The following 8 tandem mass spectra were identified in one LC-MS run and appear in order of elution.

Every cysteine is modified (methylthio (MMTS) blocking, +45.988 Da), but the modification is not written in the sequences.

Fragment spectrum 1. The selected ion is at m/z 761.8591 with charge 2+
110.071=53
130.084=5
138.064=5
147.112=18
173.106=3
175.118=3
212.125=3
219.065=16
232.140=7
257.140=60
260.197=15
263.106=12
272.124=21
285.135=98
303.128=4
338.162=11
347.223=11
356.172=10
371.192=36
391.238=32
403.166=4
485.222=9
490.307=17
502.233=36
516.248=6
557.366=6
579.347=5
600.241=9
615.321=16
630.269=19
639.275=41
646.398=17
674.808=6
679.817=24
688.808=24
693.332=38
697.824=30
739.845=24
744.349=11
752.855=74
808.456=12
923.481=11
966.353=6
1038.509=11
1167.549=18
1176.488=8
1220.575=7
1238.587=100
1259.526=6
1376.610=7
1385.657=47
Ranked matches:
  HFAEDDQTPLTVK with a sodium ion in place of a proton (+21.982 Da) (unlocalised) (confidence 0.90)
Species: Heligmosomoides polygyrus
Annotation:
110.071=53 immonium H
130.084=5 unassigned
138.064=5 unassigned
147.112=18 y1
173.106=3 unassigned
175.118=3 unassigned
212.125=3 unassigned
219.065=16 unassigned
232.140=7 unassigned
257.140=60 a2
260.197=15 unassigned
263.106=12 unassigned
272.124=21 unassigned
285.135=98 b2
303.128=4 unassigned
338.162=11 b3-H2O
347.223=11 unassigned
356.172=10 b3
371.192=36 unassigned
391.238=32 unassigned
403.166=4 unassigned
485.222=9 unassigned
490.307=17 unassigned
502.233=36 unassigned
516.248=6 unassigned
557.366=6 y5
579.347=5 unassigned
600.241=9 b5
615.321=16 unassigned
630.269=19 b11-H2O 2+
639.275=41 b11 2+
646.398=17 unassigned
674.808=6 unassigned
679.817=24 unassigned
688.808=24 b12 2+
693.332=38 y12 2+
697.824=30 unassigned
739.845=24 unassigned
744.349=11 unassigned
752.855=74 precursor-H2O 2+
808.456=12 unassigned
923.481=11 y8
966.353=6 b8
1038.509=11 y9
1167.549=18 y10
1176.488=8 b10
1220.575=7 y11-H2O
1238.587=100 y11
1259.526=6 b11-H2O
1376.610=7 b12
1385.657=47 y12

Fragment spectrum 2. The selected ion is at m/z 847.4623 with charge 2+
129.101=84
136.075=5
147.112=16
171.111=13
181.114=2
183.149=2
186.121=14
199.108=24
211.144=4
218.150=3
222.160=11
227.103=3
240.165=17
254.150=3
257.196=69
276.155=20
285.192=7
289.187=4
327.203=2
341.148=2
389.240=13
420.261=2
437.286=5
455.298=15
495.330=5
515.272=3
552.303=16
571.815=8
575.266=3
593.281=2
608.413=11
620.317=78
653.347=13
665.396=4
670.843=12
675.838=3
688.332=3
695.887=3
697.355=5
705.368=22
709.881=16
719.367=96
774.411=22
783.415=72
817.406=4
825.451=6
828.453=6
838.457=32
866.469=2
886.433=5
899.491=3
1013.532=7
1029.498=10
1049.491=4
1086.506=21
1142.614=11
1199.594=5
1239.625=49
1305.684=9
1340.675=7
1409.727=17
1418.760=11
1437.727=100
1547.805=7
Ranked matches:
  VGKPLLGPDGNEIDAAK (confidence 0.99)
Error: +3.2 ppm | Species: Heligmosomoides polygyrus
Annotation:
129.101=84 a2
136.075=5 unassigned
147.112=16 y1
171.111=13 unassigned
181.114=2 unassigned
183.149=2 unassigned
186.121=14 unassigned
199.108=24 unassigned
211.144=4 unassigned
218.150=3 y2
222.160=11 unassigned
227.103=3 unassigned
240.165=17 unassigned
254.150=3 unassigned
257.196=69 a3
276.155=20 unassigned
285.192=7 b3
289.187=4 y3
327.203=2 unassigned
341.148=2 unassigned
389.240=13 unassigned
420.261=2 unassigned
437.286=5 unassigned
455.298=15 unassigned
495.330=5 b5
515.272=3 unassigned
552.303=16 unassigned
571.815=8 unassigned
575.266=3 unassigned
593.281=2 unassigned
608.413=11 b6
620.317=78 unassigned
653.347=13 unassigned
665.396=4 unassigned
670.843=12 unassigned
675.838=3 unassigned
688.332=3 unassigned
695.887=3 unassigned
697.355=5 unassigned
705.368=22 y14 2+
709.881=16 unassigned
719.367=96 unassigned
774.411=22 b16 2+
783.415=72 unassigned
817.406=4 y8
825.451=6 unassigned
828.453=6 unassigned
838.457=32 precursor-H2O 2+
866.469=2 unassigned
886.433=5 unassigned
899.491=3 unassigned
1013.532=7 unassigned
1029.498=10 unassigned
1049.491=4 unassigned
1086.506=21 y11
1142.614=11 unassigned
1199.594=5 y12
1239.625=49 unassigned
1305.684=9 unassigned
1340.675=7 unassigned
1409.727=17 y14
1418.760=11 unassigned
1437.727=100 unassigned
1547.805=7 b16

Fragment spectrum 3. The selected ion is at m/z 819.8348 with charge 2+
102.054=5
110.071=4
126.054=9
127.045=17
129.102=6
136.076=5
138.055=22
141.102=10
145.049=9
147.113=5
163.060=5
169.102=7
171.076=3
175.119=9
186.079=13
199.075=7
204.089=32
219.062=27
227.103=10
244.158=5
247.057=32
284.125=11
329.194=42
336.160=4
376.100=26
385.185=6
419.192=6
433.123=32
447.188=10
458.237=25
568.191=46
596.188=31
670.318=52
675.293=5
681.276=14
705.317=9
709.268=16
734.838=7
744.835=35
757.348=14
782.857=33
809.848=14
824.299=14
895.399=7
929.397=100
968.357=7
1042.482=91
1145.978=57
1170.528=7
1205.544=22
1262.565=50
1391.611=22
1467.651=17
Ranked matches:
  CPEGYIDGSPDEPGR selected as M+1 (confidence 0.99)
Species: Heligmosomoides polygyrus
Annotation:
102.054=5 immonium E
110.071=4 unassigned
126.054=9 unassigned
127.045=17 unassigned
129.102=6 unassigned
136.076=5 immonium Y
138.055=22 unassigned
141.102=10 unassigned
145.049=9 unassigned
147.113=5 unassigned
163.060=5 unassigned
169.102=7 unassigned
171.076=3 unassigned
175.119=9 y1
186.079=13 unassigned
199.075=7 unassigned
204.089=32 unassigned
219.062=27 a2
227.103=10 int PE
244.158=5 unassigned
247.057=32 b2
284.125=11 int PEG
329.194=42 y3
336.160=4 unassigned
376.100=26 b3
385.185=6 unassigned
419.192=6 unassigned
433.123=32 b4
447.188=10 int PEGY
458.237=25 y4
568.191=46 a5
596.188=31 b5
670.318=52 y6
675.293=5 unassigned
681.276=14 a6
705.317=9 unassigned
709.268=16 b6
734.838=7 unassigned
744.835=35 y14 2+
757.348=14 y7
782.857=33 unassigned
809.848=14 unassigned
824.299=14 b7
895.399=7 unassigned
929.397=100 y9
968.357=7 b9
1042.482=91 y10
1145.978=57 unassigned
1170.528=7 unassigned
1205.544=22 y11
1262.565=50 y12
1391.611=22 y13
1467.651=17 unassigned

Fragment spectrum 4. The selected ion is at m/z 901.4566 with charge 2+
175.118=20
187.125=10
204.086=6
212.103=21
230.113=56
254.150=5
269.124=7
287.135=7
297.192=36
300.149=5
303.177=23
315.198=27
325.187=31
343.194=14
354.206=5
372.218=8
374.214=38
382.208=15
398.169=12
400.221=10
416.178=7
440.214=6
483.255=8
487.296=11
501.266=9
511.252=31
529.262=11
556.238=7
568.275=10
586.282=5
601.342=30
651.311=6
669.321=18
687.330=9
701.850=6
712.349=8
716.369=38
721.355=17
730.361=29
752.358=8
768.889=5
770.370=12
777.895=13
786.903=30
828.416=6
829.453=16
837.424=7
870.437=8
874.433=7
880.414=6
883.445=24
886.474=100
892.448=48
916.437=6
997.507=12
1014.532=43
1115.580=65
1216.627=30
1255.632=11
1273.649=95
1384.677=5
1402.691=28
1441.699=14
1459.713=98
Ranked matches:
  AGTIGEGTTQGLDNLAQR (confidence 0.99)
Error: +1.1 ppm | Species: Heligmosomoides polygyrus
Annotation:
175.118=20 y1
187.125=10 unassigned
204.086=6 unassigned
212.103=21 b3-H2O
230.113=56 b3
254.150=5 unassigned
269.124=7 int TQG-H2O
287.135=7 int TQG
297.192=36 unassigned
300.149=5 unassigned
303.177=23 y2
315.198=27 unassigned
325.187=31 b4-H2O
343.194=14 b4
354.206=5 unassigned
372.218=8 unassigned
374.214=38 y3
382.208=15 b5-H2O
398.169=12 unassigned
400.221=10 b5
416.178=7 unassigned
440.214=6 unassigned
483.255=8 unassigned
487.296=11 y4
501.266=9 a6
511.252=31 b6-H2O
529.262=11 b6
556.238=7 unassigned
568.275=10 b7-H2O
586.282=5 b7
601.342=30 y5
651.311=6 unassigned
669.321=18 b8-H2O
687.330=9 b8
701.850=6 y13 2+
712.349=8 unassigned
716.369=38 y6
721.355=17 y14-H2O 2+
730.361=29 y14 2+
752.358=8 unassigned
768.889=5 unassigned
770.370=12 b9-H2O
777.895=13 y15-H2O 2+
786.903=30 y15 2+
828.416=6 y16-H2O 2+
829.453=16 y7
837.424=7 y16 2+
870.437=8 unassigned
874.433=7 unassigned
880.414=6 unassigned
883.445=24 unassigned
886.474=100 y8
892.448=48 precursor-H2O 2+
916.437=6 b10
997.507=12 y9-NH3
1014.532=43 y9
1115.580=65 y10
1216.627=30 y11
1255.632=11 y12-H2O
1273.649=95 y12
1384.677=5 y13-H2O
1402.691=28 y13
1441.699=14 y14-H2O
1459.713=98 y14

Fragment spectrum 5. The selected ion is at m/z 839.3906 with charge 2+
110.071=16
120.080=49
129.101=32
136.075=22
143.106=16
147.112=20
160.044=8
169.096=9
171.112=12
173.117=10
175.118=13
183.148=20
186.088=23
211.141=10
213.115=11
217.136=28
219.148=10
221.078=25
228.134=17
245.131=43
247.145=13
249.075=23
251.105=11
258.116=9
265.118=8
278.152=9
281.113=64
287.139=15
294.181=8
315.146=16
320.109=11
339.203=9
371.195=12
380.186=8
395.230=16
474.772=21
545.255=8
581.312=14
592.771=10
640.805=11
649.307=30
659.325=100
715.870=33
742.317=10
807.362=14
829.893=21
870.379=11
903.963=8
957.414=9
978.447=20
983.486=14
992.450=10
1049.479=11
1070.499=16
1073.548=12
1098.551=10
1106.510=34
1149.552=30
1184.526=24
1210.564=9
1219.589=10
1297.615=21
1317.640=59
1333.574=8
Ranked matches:
  NAEGQNQQSLNLVFD selected as M+1 (confidence 0.85)
  other (confidence 0.15)
Species: Heligmosomoides polygyrus
Annotation:
110.071=16 unassigned
120.080=49 immonium F
129.101=32 unassigned
136.075=22 unassigned
143.106=16 unassigned
147.112=20 unassigned
160.044=8 unassigned
169.096=9 unassigned
171.112=12 unassigned
173.117=10 unassigned
175.118=13 unassigned
183.148=20 unassigned
186.088=23 b2
211.141=10 unassigned
213.115=11 unassigned
217.136=28 unassigned
219.148=10 unassigned
221.078=25 unassigned
228.134=17 unassigned
245.131=43 unassigned
247.145=13 unassigned
249.075=23 unassigned
251.105=11 unassigned
258.116=9 unassigned
265.118=8 unassigned
278.152=9 unassigned
281.113=64 y2
287.139=15 a3
294.181=8 unassigned
315.146=16 unassigned
320.109=11 unassigned
339.203=9 unassigned
371.195=12 unassigned
380.186=8 y3
395.230=16 unassigned
474.772=21 unassigned
545.255=8 unassigned
581.312=14 unassigned
592.771=10 unassigned
640.805=11 unassigned
649.307=30 unassigned
659.325=100 unassigned
715.870=33 unassigned
742.317=10 b7
807.362=14 unassigned
829.893=21 precursor-H2O 2+
870.379=11 b8
903.963=8 unassigned
957.414=9 b9
978.447=20 unassigned
983.486=14 unassigned
992.450=10 unassigned
1049.479=11 unassigned
1070.499=16 b10
1073.548=12 unassigned
1098.551=10 unassigned
1106.510=34 unassigned
1149.552=30 unassigned
1184.526=24 b11
1210.564=9 unassigned
1219.589=10 unassigned
1297.615=21 b12
1317.640=59 unassigned
1333.574=8 unassigned

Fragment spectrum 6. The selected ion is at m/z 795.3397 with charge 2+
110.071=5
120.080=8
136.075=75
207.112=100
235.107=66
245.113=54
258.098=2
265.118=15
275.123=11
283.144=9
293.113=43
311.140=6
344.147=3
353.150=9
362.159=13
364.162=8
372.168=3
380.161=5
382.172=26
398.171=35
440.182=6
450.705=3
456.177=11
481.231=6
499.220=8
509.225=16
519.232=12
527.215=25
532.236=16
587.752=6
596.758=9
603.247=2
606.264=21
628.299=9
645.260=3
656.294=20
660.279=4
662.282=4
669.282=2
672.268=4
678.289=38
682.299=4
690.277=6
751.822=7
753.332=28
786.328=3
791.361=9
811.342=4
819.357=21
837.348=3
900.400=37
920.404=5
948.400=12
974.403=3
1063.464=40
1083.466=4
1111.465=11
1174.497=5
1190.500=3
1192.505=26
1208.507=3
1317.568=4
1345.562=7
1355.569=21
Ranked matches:
  SFYEYFFSHHPE (confidence 0.99)
Error: +1.6 ppm | Species: Heligmosomoides polygyrus
Annotation:
110.071=5 immonium H
120.080=8 immonium F
136.075=75 immonium Y
207.112=100 a2
235.107=66 b2
245.113=54 y2
258.098=2 unassigned
265.118=15 int YE-CO
275.123=11 int HH
283.144=9 int FY-CO
293.113=43 int YE
311.140=6 int FY
344.147=3 int SHH-H2O
353.150=9 unassigned
362.159=13 int SHH
364.162=8 y3-H2O
372.168=3 int FSH
380.161=5 b3-H2O
382.172=26 y3
398.171=35 b3
440.182=6 int FYE
450.705=3 y7 2+
456.177=11 int YEY
481.231=6 unassigned
499.220=8 a4
509.225=16 int FSHH
519.232=12 y4
527.215=25 b4
532.236=16 y8 2+
587.752=6 y9-H2O 2+
596.758=9 y9 2+
603.247=2 int FYEY
606.264=21 y5
628.299=9 unassigned
645.260=3 unassigned
656.294=20 unassigned
660.279=4 unassigned
662.282=4 a5
669.282=2 y10-H2O 2+
672.268=4 b5-H2O
678.289=38 y10 2+
682.299=4 unassigned
690.277=6 b5
751.822=7 y11 2+
753.332=28 y6
786.328=3 precursor-H2O 2+
791.361=9 unassigned
811.342=4 unassigned
819.357=21 unassigned
837.348=3 b6
900.400=37 y7
920.404=5 unassigned
948.400=12 unassigned
974.403=3 unassigned
1063.464=40 y8
1083.466=4 unassigned
1111.465=11 unassigned
1174.497=5 y9-H2O
1190.500=3 b9-H2O
1192.505=26 y9
1208.507=3 b9
1317.568=4 a10
1345.562=7 b10
1355.569=21 y10

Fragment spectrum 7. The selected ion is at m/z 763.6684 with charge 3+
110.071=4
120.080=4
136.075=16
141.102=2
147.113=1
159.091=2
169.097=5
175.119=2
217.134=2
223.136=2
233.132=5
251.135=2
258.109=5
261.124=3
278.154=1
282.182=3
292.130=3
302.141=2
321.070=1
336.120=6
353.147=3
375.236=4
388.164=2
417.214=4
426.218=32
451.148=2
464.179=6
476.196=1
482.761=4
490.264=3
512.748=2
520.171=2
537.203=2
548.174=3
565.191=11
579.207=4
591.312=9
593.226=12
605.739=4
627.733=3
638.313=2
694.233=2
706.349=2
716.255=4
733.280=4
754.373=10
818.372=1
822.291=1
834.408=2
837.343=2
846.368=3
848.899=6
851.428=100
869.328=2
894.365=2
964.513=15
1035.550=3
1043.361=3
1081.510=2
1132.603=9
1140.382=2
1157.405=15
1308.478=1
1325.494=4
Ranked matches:
  DGYQEPFGCNPALPYTDVTR (confidence 0.99)
Error: -1.9 ppm | Species: Heligmosomoides polygyrus
Annotation:
110.071=4 unassigned
120.080=4 immonium F
136.075=16 immonium Y
141.102=2 int PA-CO
147.113=1 unassigned
159.091=2 unassigned
169.097=5 int PA
175.119=2 y1
217.134=2 unassigned
223.136=2 unassigned
233.132=5 unassigned
251.135=2 unassigned
258.109=5 int QE
261.124=3 int PY
278.154=1 unassigned
282.182=3 int PAL
292.130=3 int YQ
302.141=2 unassigned
321.070=1 int GCN
336.120=6 b3
353.147=3 unassigned
375.236=4 y3
388.164=2 unassigned
417.214=4 y7-H2O 2+
426.218=32 y7 2+
451.148=2 int PFGC
464.179=6 b4
476.196=1 unassigned
482.761=4 y8 2+
490.264=3 y4
512.748=2 unassigned
520.171=2 unassigned
537.203=2 unassigned
548.174=3 unassigned
565.191=11 int PFGCN
579.207=4 unassigned
591.312=9 y5
593.226=12 b5
605.739=4 unassigned
627.733=3 unassigned
638.313=2 unassigned
694.233=2 unassigned
706.349=2 unassigned
716.255=4 unassigned
733.280=4 unassigned
754.373=10 y6
818.372=1 unassigned
822.291=1 unassigned
834.408=2 y7-NH3
837.343=2 b7
846.368=3 unassigned
848.899=6 y15 2+
851.428=100 y7
869.328=2 unassigned
894.365=2 b8
964.513=15 y8
1035.550=3 y9
1043.361=3 b9
1081.510=2 unassigned
1132.603=9 y10
1140.382=2 b10-NH3
1157.405=15 b10
1308.478=1 b12-NH3
1325.494=4 b12

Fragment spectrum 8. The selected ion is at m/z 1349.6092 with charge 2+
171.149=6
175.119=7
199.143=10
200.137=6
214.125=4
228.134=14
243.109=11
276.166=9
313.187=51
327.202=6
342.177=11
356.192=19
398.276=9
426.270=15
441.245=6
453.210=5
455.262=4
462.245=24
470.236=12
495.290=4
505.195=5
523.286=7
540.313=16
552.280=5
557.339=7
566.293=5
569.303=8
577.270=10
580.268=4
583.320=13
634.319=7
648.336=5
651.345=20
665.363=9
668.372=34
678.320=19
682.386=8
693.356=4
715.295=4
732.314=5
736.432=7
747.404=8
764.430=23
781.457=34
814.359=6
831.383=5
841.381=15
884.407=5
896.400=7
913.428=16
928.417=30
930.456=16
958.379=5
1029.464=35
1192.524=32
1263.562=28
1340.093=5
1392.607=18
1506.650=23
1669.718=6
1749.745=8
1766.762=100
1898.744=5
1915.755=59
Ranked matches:
  VVNLNQLCPYNEAYTSYTDWTR selected as M+2 (confidence 0.99)
Annotation:
171.149=6 a2
175.119=7 y1
199.143=10 b2
200.137=6 unassigned
214.125=4 unassigned
228.134=14 int NL
243.109=11 int NQ
276.166=9 y2
313.187=51 b3
327.202=6 int VNL
342.177=11 int NLN
356.192=19 int LNQ
398.276=9 a4
426.270=15 b4
441.245=6 int VNLN
453.210=5 unassigned
455.262=4 unassigned
462.245=24 y3
470.236=12 int NLNQ
495.290=4 unassigned
505.195=5 unassigned
523.286=7 b5-NH3
540.313=16 b5
552.280=5 unassigned
557.339=7 unassigned
566.293=5 unassigned
569.303=8 unassigned
577.270=10 y4
580.268=4 unassigned
583.320=13 unassigned
634.319=7 unassigned
648.336=5 unassigned
651.345=20 b6-NH3
665.363=9 unassigned
668.372=34 b6
678.320=19 y5
682.386=8 unassigned
693.356=4 unassigned
715.295=4 unassigned
732.314=5 unassigned
736.432=7 unassigned
747.404=8 unassigned
764.430=23 b7-NH3
781.457=34 b7
814.359=6 unassigned
831.383=5 unassigned
841.381=15 y6
884.407=5 unassigned
896.400=7 unassigned
913.428=16 b8-NH3
928.417=30 y7
930.456=16 b8
958.379=5 y15 2+
1029.464=35 y8
1192.524=32 y9
1263.562=28 y10
1340.093=5 precursor-NH3 2+
1392.607=18 y11
1506.650=23 y12
1669.718=6 y13
1749.745=8 y14-NH3
1766.762=100 y14
1898.744=5 y15-NH3
1915.755=59 y15

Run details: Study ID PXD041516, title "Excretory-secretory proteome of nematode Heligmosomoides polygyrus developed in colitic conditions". Taxon: Heligmosomoides polygyrus bakeri. The study compares the excretory-secretory proteins of Heligmosomoides polygyrus bakeri fourth-stage larvae, males and females, that developed in mice with dextran sulphate sodium-induced colitis or in untreated control mice. Larvae were collected six days after infection, cultured by sex, and their secreted proteins identified by LC-MS/MS. Sample conditions: material: excretory-secretory products; time: L4 stage (6 days post infection). The digestion used trypsin. What were the spectra measured on? LTQ Orbitrap Elite.